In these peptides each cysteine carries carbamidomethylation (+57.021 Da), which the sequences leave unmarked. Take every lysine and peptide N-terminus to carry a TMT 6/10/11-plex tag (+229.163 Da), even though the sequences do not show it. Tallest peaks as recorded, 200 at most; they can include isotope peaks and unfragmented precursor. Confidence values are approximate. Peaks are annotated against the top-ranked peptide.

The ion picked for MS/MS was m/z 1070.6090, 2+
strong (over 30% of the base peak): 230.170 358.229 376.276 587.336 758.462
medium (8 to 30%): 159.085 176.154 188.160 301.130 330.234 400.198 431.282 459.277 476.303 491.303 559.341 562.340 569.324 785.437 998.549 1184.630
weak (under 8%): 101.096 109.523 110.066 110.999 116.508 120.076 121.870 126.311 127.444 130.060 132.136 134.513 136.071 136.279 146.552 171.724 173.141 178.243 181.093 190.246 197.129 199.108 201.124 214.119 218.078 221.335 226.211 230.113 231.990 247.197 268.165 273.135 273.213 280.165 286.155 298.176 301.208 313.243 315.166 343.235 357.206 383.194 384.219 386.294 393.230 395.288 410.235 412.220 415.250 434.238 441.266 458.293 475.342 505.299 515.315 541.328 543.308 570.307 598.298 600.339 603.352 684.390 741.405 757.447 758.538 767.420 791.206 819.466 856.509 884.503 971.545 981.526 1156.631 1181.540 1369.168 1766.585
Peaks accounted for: 197.129 is internal-VP, 199.108 is internal-PT, 201.124 is internal-TV, 214.119 is internal-VN, 230.113 is internal-TQ, 230.170 is whole tag, 268.165 is internal-PVA, 273.135 is internal-NW-28, 280.165 is internal-PTV-18, 286.155 is internal-WV, 298.176 is internal-PTV, 301.130 is internal-NW, 315.166 is internal-TVN, 330.234 is a1, 358.229 is b1, 376.276 is y1, 383.194 is internal-PVAD, 400.198 is internal-VNW, 412.220 is internal-PTVN, 431.282 is a2, 441.266 is b2-18, 459.277 is b2, 491.303 is y2, 559.341 is a3, 562.340 is y3, 569.324 is b3-18, 570.307 is b3-17, 587.336 is b3, 598.298 is internal-PTVNW, 684.390 is b4, 757.447 is a5, 758.462 is y5, 767.420 is b5-18, 785.437 is b5, 856.509 is a6, 884.503 is b6, 981.526 is b7-17, 998.549 is b7, 1156.631 is a8, 1184.630 is b8
Peptide: QTQPTVNWVVPVADK
Reliability: confident
Other candidates: nothing close
PTMs: only the fixed ones
Monoisotopic mass: 2139.2094 Da
Mass error: -2.8 ppm
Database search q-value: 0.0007
From protein: Epidermal growth factor receptor substrate 15-like 1 (EPS15L1, Q9UBC2)
Location: 262-276
Precursor neutral mass: 2139.203 Da

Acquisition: The sample was sourced from Homo sapiens. Sample details: material: secretome (cell culture supernatant). Protein cleavage by trypsin. MS used: Q Exactive.